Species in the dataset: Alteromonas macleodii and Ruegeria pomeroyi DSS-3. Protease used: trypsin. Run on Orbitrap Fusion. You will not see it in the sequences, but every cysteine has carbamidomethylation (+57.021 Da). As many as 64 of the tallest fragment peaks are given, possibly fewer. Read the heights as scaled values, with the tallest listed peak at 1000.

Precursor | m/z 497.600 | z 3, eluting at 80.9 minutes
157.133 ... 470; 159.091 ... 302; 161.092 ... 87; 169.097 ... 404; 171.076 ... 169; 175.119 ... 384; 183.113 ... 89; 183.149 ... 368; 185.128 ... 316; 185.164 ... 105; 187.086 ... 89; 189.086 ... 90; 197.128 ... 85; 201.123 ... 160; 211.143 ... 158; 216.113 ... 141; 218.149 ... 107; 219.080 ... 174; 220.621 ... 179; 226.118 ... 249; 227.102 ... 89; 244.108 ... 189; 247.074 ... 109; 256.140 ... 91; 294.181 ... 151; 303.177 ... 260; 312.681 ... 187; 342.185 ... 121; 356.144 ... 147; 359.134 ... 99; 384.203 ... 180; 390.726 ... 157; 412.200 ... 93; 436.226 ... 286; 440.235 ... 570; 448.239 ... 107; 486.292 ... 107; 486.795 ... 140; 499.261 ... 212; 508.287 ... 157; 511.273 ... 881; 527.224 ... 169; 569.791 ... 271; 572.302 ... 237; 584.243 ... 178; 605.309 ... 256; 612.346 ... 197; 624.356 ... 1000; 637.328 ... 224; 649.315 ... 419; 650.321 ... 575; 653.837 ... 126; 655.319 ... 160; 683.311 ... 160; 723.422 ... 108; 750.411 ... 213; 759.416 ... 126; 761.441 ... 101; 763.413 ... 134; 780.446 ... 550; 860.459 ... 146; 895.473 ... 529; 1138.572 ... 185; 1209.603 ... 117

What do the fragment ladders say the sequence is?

The precursor at m/z 497.600, charge 3+, has a neutral mass of 1489.778 Da.

y series from the C-terminal end, starting value H2O + H+ (19.018):
y1 175.119: +156.101 = R
y2 303.177: +128.058 = Q
y3 440.235: +137.058 = H
y4 511.273: +71.038 = A
y5 624.356: +113.083 = L/I
y6 723.422: +99.066 = V
y7 780.446: +57.024 = G
y8 895.473: +115.027 = D
y10 1138.572: +243.099 = a gap, perhaps D + Q, or E + N, or G + W
y11 1209.603: +71.031 = A
The gap from the last y ion to the whole peptide (MH+) is 281.18, which corresponds to a stretch of undetermined residues

That gives <281.18>A<243.099>DGVLAHQR; these steps do not settle the rest. Mass does not tell L from I, so L stands for either.

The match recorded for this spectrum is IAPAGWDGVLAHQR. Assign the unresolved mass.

281.18 Da is IAP, whose residues add up to 281.174.
243.099 Da is GW, whose residues add up to 243.101.
The whole peptide comes to 1489.779 Da, against 1489.778 measured.

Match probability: 99%
Assigned peaks:
| m/z | ion |
|---|---|
| 624.36 | y5 |
| 511.27 | y4 |
| 650.32 | b13-17^2+ |
| 440.24 | y3 |
| 780.45 | y7 |
| 895.47 | y8 |
| 157.13 | a2 |
| 169.10 | int AP |
| 175.12 | y1 |
| 185.13 | b2 |
| 159.09 | Imm-W |
| 436.23 | y12^3+ |
| 569.79 | y10^2+ |
| 303.18 | y2 |
| 605.31 | y11^2+ |
| 226.12 | int PAG |
| 244.11 | int GW |
| 312.68 | y5^2+ |
| 1138.57 | y10 |
| 220.62 | y3^2+ |
| 584.24 | int PAGWDG |
| 527.22 | int PAGWD |
| 390.73 | y7^2+ |
| 216.11 | int GW-28 |
| 763.41 | y7-17 |
| 653.84 | y12^2+ |
| 1209.60 | y11 |
| 723.42 | y6 |
| 448.24 | y8^2+ |
| 359.13 | int GWD |
| 412.20 | int PAGW |
| 256.14 | y4^2+ |